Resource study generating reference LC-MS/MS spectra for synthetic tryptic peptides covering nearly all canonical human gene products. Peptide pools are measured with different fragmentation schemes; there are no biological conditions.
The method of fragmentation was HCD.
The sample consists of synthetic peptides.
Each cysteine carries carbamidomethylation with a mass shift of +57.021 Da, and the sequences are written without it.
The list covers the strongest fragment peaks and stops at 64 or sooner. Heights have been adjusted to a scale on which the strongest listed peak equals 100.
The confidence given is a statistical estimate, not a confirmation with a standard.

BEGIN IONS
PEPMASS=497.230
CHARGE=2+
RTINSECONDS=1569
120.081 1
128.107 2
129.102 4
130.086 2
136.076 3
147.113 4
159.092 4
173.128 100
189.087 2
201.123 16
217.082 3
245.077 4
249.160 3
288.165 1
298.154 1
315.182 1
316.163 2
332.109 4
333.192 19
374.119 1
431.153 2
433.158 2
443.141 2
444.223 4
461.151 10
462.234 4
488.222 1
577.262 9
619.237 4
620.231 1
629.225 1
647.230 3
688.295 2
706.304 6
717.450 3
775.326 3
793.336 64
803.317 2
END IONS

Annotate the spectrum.
147.113 = y1; 333.192 = y2; 462.234 = y3; 577.262 = y4; 706.304 = y5; 793.336 = y6; 201.123 = b2; 129.102 = y1-H2O; 130.086 = y1-NH3; 315.182 = y2-H2O; 316.163 = y2-NH3; 444.223 = y3-H2O; 688.295 = y5-H2O; 775.326 = y6-H2O; 173.128 = a2; 488.222 = parent-H2O^2; 189.087 = SE-CO internal; 217.082 = SE internal; 245.077 = ED internal; 332.109 = SED internal; 374.119 = EDE internal; 431.153 = DEW internal; 461.151 = SEDE internal; 159.092 = imm W

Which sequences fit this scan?
SLSEDEWK, 0.99

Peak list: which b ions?
b2.

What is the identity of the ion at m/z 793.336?
m/z 793.336 is identified as y6, representing the last 6 residues (SEDEWK), charge 1+.